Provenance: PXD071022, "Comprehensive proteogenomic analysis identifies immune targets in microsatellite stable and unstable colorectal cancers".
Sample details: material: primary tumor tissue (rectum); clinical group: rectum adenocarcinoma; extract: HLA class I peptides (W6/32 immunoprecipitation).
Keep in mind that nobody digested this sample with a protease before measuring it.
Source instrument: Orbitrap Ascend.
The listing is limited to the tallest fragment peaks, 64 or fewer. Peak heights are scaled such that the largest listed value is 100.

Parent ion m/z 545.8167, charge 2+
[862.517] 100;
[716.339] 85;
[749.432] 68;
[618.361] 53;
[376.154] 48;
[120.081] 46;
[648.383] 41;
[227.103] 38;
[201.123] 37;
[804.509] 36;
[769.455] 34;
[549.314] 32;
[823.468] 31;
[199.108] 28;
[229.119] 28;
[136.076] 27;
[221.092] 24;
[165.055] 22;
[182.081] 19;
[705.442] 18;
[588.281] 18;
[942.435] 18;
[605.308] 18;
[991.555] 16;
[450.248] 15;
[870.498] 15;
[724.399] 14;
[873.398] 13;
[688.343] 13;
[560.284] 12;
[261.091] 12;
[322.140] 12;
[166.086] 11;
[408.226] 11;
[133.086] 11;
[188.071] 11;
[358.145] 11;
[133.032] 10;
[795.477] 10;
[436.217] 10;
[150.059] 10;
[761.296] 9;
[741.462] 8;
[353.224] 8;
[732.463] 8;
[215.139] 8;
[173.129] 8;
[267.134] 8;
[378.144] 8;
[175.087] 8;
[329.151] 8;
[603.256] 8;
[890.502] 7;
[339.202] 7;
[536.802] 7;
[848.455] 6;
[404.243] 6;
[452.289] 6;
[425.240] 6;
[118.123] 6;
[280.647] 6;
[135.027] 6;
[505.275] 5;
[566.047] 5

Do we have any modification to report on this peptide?
The answer is no.

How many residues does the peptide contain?
The peptide is 9 residues long.

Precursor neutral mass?
Neutral mass = 2 × (m/z − 1.00728) = 1089.619 Da.

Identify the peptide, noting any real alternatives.
1. VELTVVQRF, 99%

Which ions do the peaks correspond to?
  120.081 immonium F
  166.086 y1
  201.123 a2
  229.119 b2
  425.240 b4-H2O
  450.248 y3
  549.314 y4
  648.383 y5
  749.432 y6
  769.455 b7
  862.517 y7
  991.555 y8